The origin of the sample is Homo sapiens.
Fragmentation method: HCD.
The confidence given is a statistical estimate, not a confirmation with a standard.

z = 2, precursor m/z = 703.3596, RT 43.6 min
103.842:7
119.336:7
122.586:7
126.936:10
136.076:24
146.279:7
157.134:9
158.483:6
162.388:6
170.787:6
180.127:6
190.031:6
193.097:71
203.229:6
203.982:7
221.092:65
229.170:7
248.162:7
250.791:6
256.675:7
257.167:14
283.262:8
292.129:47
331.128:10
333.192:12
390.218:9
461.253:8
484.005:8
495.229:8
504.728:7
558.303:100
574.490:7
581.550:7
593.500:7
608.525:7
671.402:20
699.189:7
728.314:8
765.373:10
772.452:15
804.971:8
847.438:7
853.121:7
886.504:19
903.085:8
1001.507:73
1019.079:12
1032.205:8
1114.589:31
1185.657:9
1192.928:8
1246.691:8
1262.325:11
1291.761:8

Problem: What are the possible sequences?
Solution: GYALDNTLPAGWK
Estimated probability: 0.99

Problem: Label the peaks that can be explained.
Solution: 558.303 y5; 1001.507 y9; 193.097 a2; 221.092 b2; 292.129 b3; 1114.589 y10; 136.076 Y immonium; 333.192 y2; 331.128 internal DNT; 390.218 y3; 461.253 y4

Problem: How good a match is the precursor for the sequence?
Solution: Calculated m/z 703.3592 implies an error of +0.6 ppm.